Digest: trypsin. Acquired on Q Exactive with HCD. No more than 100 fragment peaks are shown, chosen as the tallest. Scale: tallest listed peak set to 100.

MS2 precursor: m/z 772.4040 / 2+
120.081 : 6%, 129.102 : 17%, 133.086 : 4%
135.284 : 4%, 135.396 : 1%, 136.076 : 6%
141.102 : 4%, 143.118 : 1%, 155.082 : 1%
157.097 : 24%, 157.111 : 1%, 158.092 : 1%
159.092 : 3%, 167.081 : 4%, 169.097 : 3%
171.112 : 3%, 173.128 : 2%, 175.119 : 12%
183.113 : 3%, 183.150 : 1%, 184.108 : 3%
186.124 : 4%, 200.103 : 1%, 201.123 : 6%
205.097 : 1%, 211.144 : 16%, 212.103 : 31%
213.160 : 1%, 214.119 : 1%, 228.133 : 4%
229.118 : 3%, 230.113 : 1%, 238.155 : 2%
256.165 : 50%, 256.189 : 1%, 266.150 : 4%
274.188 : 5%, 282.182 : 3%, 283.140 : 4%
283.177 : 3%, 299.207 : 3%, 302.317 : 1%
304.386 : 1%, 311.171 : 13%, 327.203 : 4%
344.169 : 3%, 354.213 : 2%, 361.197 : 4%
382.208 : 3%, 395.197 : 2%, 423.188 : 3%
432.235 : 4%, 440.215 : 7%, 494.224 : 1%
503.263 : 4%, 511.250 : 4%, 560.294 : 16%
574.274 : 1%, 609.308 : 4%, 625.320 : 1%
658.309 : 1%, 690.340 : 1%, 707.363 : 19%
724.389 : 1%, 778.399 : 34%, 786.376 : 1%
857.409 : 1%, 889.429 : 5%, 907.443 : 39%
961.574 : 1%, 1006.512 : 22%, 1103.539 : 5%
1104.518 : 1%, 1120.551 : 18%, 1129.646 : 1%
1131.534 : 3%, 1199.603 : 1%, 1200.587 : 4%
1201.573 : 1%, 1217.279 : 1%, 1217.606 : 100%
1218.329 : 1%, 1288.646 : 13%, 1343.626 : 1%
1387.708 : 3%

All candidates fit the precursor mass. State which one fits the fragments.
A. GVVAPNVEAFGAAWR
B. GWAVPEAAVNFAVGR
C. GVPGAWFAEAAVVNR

The answer is A.

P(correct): 99%
Marked peaks: 175.119 y1, 361.197 y2, 432.235 y3, 560.294 y5, 707.363 y6, 778.399 y7, 907.443 y8, 1006.512 y9, 1120.551 y10, 1217.606 y11, 609.308 y11²⁺, 1288.646 y12, 1387.708 y13, 157.097 b2, 256.165 b3, 327.203 b4, 158.092 y1-NH3, 344.169 y2-NH3, 690.340 y6-NH3, 889.429 y8-H2O, 1199.603 y11-H2O, 1200.587 y11-NH3, 238.155 b3-H2O, 129.102 a2, 299.207 a4, 141.102 int. AP-CO, 143.118 int. VA-CO, 169.097 int. AP, 171.112 int. VA, 184.108 int. PN-CO, 186.124 int. NV-CO, 200.103 int. GAA, 201.123 int. VE-CO, 205.097 int. FG, 212.103 int. PN, 214.119 int. NV, 229.118 int. VE, 283.140 int. APN, 311.171 int. PNV, 382.208 int. VAPN, 440.215 int. PNVE, 511.250 int. PNVEA, 120.081 immonium F, 159.092 immonium W